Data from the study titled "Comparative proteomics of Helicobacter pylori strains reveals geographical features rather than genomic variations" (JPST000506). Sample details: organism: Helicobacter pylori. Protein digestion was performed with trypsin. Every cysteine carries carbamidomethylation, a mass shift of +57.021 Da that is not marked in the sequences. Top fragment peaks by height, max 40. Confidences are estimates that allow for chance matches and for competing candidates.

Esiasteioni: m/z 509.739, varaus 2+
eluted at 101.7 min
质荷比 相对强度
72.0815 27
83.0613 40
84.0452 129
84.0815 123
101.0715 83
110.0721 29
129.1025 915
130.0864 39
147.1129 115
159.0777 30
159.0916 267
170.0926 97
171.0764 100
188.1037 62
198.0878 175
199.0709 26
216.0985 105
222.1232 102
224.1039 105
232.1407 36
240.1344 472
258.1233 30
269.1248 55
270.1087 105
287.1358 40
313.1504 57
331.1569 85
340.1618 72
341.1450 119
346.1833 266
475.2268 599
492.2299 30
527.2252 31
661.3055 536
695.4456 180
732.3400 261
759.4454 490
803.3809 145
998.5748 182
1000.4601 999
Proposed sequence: QSAAWENGR, 0.99
Modified residues: none
Calculated mass: 1017.4628 Da
Intensity explained: 44%
Bond coverage: 6 of 8
Protein's organism: Helicobacter pylori
Measured neutral mass: 1017.463 Da
Peak labels: immonium E-H2O = 84.0452; a1 = 101.0715; internal SA = 159.0777; immonium W = 159.0916; a2 = 188.1037; b2-H2O = 198.0878; b2-NH3 = 199.0709; b2 = 216.0985; y2 = 232.1407; internal AW = 258.1233; b3-H2O = 269.1248; b3-NH3 = 270.1087; b3 = 287.1358; y5^2 = 331.1569; b4-H2O = 340.1618; b4-NH3 = 341.1450; y3 = 346.1833; y4 = 475.2268; b5-NH3 = 527.2252; y5 = 661.3055; y6 = 732.3400; y7 = 803.3809